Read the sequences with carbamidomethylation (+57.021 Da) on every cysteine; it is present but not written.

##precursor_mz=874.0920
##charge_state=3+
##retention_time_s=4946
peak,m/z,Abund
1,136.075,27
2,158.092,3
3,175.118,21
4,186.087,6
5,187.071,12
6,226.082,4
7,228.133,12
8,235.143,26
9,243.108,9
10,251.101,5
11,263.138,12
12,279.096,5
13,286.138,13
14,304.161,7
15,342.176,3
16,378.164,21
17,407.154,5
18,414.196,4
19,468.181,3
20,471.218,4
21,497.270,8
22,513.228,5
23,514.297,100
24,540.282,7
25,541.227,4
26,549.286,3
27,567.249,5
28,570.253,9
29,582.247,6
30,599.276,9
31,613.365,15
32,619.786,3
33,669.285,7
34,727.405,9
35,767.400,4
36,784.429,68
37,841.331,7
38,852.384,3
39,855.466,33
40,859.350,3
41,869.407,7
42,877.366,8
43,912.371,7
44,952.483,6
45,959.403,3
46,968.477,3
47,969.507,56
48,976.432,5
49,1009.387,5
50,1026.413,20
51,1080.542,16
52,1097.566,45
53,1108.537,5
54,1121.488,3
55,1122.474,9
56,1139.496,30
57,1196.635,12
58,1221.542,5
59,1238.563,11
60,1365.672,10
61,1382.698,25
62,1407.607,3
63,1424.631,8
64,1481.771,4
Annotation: 175.118 -> y1 +R, 304.161 -> y2 +E, 514.297 -> y4 +PL, 613.365 -> y5 +V, 727.405 -> y6 +N, 784.429 -> y7 +G, 855.466 -> y8 +A, 969.507 -> y9 +N, 1097.566 -> y10 +Q, 549.286 -> y10 2+, 1196.635 -> y11 +V, 1382.698 -> y13 +GE, 1481.771 -> y14 +V, 263.138 -> b2 +YV, 378.164 -> b3 +D, 541.227 -> b4 +Y, 669.285 -> b5 +Q, 841.331 -> b7 +GD, 912.371 -> b8 +A, 1026.413 -> b9 +N, 1139.496 -> b10 +L, 1238.563 -> b11 +V, 1424.631 -> b13 +GE, 158.092 -> y1-NH3, 497.270 -> y4-NH3, 767.400 -> y7-NH3, 952.483 -> y9-NH3, 1080.542 -> y10-NH3, 540.282 -> y10-H2O 2+, 1365.672 -> y13-NH3, 1009.387 -> b9-NH3, 1121.488 -> b10-H2O, 1122.474 -> b10-NH3, 1221.542 -> b11-NH3, 1407.607 -> b13-NH3, 235.143 -> a2, 186.087 -> internal QG, 187.071 -> internal DA, 228.133 -> internal NL, 243.108 -> internal QN, 251.101 -> internal DY-CO, 279.096 -> internal DY, 286.138 -> internal VGE, 342.176 -> internal VQN, 407.154 -> internal DYQ, 414.196 -> internal DANL, 471.218 -> internal EVQN, 136.075 -> imm Y
Shortlist:
1. YVDYQGDANLVGEVQNAGNVPLER | 99%
Mods: none
Formula: C113H174N32O40
Calculated mass: 2619.2565 Da
Intensity explained: 90%
Source protein: Uncharacterized protein (NVIE_1212, A0A060HFQ5)
Residues: 145-168
Taxon: Nitrososphaera viennensis
Measured neutral mass: 2619.254 Da
Stretches of unproven order: Y1-V2, G6-D7, G12-E13, P21-L22

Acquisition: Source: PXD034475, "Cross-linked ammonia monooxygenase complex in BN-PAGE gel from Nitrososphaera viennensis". Taxon: Nitrososphaera viennensis EN76. Recorded for this sample: strain: EN76; material: membrane protein complex (ammonia monooxygenase band); treatment: DSSO cross-linking; medium: freshwater medium with ammonium chloride and pyruvate, continuous culture; extract: DDM membrane extract, BN-PAGE band 7. The enzyme used for digestion was trypsin. The instrument was Q Exactive HF, and the fragmentation method was HCD.